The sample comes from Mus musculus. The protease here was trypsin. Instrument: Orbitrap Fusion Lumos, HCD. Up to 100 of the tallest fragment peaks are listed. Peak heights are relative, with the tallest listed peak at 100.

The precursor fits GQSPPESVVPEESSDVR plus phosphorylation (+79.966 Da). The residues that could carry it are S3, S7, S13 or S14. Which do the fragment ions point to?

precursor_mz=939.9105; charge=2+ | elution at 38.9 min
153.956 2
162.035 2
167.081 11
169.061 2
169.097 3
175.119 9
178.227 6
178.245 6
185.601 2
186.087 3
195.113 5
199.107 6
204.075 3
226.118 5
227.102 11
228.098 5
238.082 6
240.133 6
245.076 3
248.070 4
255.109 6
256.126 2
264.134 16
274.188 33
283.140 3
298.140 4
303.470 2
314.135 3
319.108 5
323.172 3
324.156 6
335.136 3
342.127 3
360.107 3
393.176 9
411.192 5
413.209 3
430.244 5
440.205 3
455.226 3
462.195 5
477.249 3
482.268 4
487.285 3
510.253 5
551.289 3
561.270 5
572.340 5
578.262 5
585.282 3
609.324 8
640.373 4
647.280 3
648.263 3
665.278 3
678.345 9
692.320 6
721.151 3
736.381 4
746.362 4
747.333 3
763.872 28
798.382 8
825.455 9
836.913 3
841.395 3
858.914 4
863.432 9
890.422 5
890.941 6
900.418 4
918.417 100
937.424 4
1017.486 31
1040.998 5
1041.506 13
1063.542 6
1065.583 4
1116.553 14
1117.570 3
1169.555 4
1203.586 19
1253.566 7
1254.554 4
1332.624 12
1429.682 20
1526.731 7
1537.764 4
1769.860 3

y_14++ at 763.872, y_11+ at 1203.586 and y_13+ at 1429.682: consistent with S3, not with S7. The observation of y_14++ at 763.872, y_8+ at 918.417 and y_9+ at 1017.486 is consistent with S3 and inconsistent with S13. A fit to y_14++ at 763.872, y_8+ at 918.417 and y_9+ at 1017.486 is obtained with S3 and not with S14. The modification is assigned to S3: GQS[Phospho]PPESVVPEESSDVR.

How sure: firm
Fragment ions: 918.42 -> y_8+; 274.19 -> y_2+; 1017.49 -> y_9+; 763.87 -> y_14++; 1429.68 -> y_13+; 1203.59 -> y_11+; 1116.55 -> y_10+; 1332.62 -> y_12+; 227.10 -> int(PE); 175.12 -> y_1+; 863.43 -> b_9-H3PO4+; 609.32 -> int(PPESVV); 798.38 -> y_15-H3PO4++; 1526.73 -> y_14+; 692.32 -> y_6+; 199.11 -> int(PE-CO); 324.16 -> int(PPE); 255.11 -> b_3-H3PO4+; 195.11 -> int(PP); 578.26 -> b_6-H3PO4+; 510.25 -> int(PPESV); 186.09 -> b_2+; 314.14 -> int(PES); 169.06 -> b_2-NH3+